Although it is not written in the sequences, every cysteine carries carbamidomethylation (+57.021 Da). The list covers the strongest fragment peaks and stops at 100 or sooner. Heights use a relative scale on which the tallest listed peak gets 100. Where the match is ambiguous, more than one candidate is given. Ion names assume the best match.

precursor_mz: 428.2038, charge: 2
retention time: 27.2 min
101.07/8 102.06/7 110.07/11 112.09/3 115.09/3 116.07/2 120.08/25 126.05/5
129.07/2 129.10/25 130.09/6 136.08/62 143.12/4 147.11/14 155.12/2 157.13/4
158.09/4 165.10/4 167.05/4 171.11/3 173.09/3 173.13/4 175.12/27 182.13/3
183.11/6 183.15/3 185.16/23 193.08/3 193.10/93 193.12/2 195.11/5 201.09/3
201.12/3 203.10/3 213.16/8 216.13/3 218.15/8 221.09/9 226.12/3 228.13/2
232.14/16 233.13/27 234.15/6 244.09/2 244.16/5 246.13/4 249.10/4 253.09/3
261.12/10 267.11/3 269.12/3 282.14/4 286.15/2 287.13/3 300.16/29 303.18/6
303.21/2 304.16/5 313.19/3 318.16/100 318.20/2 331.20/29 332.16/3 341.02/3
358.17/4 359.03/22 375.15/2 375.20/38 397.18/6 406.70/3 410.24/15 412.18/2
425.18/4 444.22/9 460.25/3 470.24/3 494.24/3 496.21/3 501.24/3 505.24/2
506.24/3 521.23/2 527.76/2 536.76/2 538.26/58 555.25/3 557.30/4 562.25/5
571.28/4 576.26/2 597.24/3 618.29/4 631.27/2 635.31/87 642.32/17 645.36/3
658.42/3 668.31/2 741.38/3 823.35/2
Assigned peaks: 102.06 = immonium E | 112.09 = immonium R-17 | 136.08 = immonium Y | 158.09 = y1-17 | 173.09 = int AE-28 | 175.12 = y1 | 193.10 = a2 | 201.09 = int AE | 221.09 = b2 | 261.12 = y4-17^2 | 286.15 = y2-18 | 287.13 = y2-17 | 304.16 = y2 | 318.16 = y5^2 | 332.16 = int PYA | 358.17 = y3-17 | 375.20 = y3 | 521.23 = y4-17 | 538.26 = y4 | 618.29 = y5-17 | 635.31 = y5
Peptide matches: {"GYPYAER": "almost certain"}
Chemical formula: C39H54N10O12
Intensity explained: 51%
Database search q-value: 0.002
Observed mass: 854.393 Da

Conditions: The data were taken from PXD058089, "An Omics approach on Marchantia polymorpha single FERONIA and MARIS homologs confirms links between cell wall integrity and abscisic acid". Sample: Marchantia polymorpha. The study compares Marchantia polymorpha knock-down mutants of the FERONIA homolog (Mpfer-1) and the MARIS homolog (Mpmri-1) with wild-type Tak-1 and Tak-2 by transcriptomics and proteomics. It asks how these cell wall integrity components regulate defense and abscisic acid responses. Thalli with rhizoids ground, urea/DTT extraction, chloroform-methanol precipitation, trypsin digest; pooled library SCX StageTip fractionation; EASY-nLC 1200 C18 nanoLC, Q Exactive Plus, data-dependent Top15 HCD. The sample: run type: fraction series; material: thallus with rhizoids; pooled conditions: Tak-1, Tak-2, Mpfer-1, Mpmri-1; extract: strong cation exchange fractionation; fraction: SCX fraction 7. Digested with trypsin. These are HCD spectra acquired on Q Exactive Plus.